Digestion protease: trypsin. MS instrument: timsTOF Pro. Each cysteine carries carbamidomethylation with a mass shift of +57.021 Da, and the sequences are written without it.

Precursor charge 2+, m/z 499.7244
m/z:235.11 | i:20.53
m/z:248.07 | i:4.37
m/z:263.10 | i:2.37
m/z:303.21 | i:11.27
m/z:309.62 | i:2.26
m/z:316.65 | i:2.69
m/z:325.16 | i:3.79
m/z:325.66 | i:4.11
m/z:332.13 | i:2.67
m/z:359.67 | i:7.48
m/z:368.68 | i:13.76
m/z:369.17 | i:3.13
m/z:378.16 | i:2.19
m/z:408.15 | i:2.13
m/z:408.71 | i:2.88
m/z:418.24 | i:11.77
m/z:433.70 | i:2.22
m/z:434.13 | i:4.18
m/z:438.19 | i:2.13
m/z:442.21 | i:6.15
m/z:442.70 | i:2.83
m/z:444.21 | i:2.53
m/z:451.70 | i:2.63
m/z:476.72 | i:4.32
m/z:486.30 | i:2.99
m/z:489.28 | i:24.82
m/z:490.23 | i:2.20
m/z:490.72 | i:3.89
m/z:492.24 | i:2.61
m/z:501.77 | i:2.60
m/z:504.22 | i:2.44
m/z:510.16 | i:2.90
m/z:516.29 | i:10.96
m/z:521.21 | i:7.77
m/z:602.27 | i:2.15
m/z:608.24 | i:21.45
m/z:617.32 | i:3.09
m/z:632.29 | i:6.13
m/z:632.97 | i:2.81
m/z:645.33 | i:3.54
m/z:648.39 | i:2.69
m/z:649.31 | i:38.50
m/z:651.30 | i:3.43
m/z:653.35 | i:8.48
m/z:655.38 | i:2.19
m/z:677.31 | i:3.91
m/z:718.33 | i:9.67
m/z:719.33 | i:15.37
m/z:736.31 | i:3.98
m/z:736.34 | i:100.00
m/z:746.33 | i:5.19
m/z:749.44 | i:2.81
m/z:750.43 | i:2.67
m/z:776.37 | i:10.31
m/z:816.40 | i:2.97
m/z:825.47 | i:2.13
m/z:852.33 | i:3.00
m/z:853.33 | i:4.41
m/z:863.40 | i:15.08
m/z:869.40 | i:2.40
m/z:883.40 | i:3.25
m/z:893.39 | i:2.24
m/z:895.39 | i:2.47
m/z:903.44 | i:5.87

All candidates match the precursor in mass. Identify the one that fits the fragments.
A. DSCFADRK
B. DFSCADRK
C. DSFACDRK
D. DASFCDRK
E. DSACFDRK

B
b and y ions with a match: 7 for A, 12 for B, 7 for C, 5 for D and 6 for E.

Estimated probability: 99%
Annotated peaks: 736.34: y6 | 649.31: y5 | 489.28: y4 | 235.11: a2 | 719.33: y6-NH3 | 368.68: y6++ | 418.24: y3 | 303.21: y2 | 718.33: y6-H2O | 359.67: y6-H2O++ | 442.21: y7++ | 632.29: y5-NH3 | 248.07: int. SC | 434.13: int. SCAD | 490.72: precursor-H2O++ | 325.16: y5++ | 883.40: y7 | 852.33: b7 | 510.16: b4 | 316.65: y5-NH3++ | 332.13: b3-H2O | 263.10: b2 | 433.70: y7-NH3++